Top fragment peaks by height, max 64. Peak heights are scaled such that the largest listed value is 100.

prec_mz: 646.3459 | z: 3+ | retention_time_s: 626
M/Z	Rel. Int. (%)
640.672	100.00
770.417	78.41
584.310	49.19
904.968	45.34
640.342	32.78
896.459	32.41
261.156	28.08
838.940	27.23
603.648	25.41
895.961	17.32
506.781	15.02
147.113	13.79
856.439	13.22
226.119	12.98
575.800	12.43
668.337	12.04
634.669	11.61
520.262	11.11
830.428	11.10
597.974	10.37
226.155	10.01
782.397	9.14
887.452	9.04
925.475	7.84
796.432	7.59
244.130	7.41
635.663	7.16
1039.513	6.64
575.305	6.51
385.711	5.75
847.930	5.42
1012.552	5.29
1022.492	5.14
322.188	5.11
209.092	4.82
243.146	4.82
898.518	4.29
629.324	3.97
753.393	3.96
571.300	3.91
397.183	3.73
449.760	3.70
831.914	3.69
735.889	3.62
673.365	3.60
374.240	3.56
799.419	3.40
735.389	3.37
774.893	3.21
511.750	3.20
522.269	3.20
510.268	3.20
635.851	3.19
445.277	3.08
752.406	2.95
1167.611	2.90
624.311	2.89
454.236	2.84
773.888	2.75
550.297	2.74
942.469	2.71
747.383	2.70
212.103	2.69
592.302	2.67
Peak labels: {"y1+": 147.113, "y2+": 261.156, "y3+": 374.240, "y4+": 445.277, "y6+": 673.365, "y7+": 770.417, "y7++": 385.711, "y8+": 898.518, "y8++": 449.760, "y9+": 1012.552, "y9++": 506.781, "y10++": 571.300, "y13++": 735.389, "y14++": 799.419, "y15++": 856.439, "y16++": 904.968, "y16+++": 603.648, "b2+": 226.155, "b6+": 668.337, "b7+": 796.432, "b8+": 925.475, "b9+": 1039.513, "b9++": 520.262, "b10+": 1167.611, "b10++": 584.310, "b14++": 782.397, "b15++": 838.940, "b16++": 895.961, "y2-H2O+": 243.146, "y2-NH3+": 244.130, "y7-NH3+": 753.393, "y15-NH3++": 847.930, "y16-NH3++": 896.459, "b3-H2O+": 322.188, "b4-NH3++": 226.119, "b5-NH3+": 522.269, "b8-H2O++": 454.236, "b9-NH3+": 1022.492, "b9-NH3++": 511.750, "b10-H2O++": 575.305, "b10-NH3++": 575.800, "b14-NH3++": 773.888, "b15-NH3++": 830.428, "b16-NH3++": 887.452, "parent-H2O+++": 640.342, "parent-NH3+++": 640.672, "internal PN": 212.103, "internal PNNA": 397.183, "internal PNNAL": 510.268, "internal PNNALN": 624.311, "y13++ M+1": 735.889}
First choice: KPNQAEKENKPNNALNK
ID confidence: almost certain, 99%
Next best: none found
PTMs: none
Precursor error: +1.7 ppm
Share of listed intensity explained: 92%
Species: Drosophila melanogaster

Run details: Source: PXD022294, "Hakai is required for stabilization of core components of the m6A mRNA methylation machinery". The specimen is from Drosophila melanogaster. The study asks how the E3 ubiquitin ligase Hakai contributes to the m6A mRNA methyltransferase complex in Drosophila S2R+ cells. Proteome analyses compared Hakai-depleted cells with lacZ dsRNA control cells using SILAC forward and reverse label swaps, and label-free proteomes were acquired for control knockdowns. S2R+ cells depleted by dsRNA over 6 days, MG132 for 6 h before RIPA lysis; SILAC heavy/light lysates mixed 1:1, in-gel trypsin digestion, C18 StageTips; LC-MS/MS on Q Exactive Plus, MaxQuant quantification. The sample: strain: S2R+; material: cells; silac mix: Hakai knockdown (heavy) vs lacZ control knockdown (light), forward. The protein sample was treated with trypsin for digestion. Tandem mass spectra were obtained on Q Exactive Plus by means of HCD fragmentation.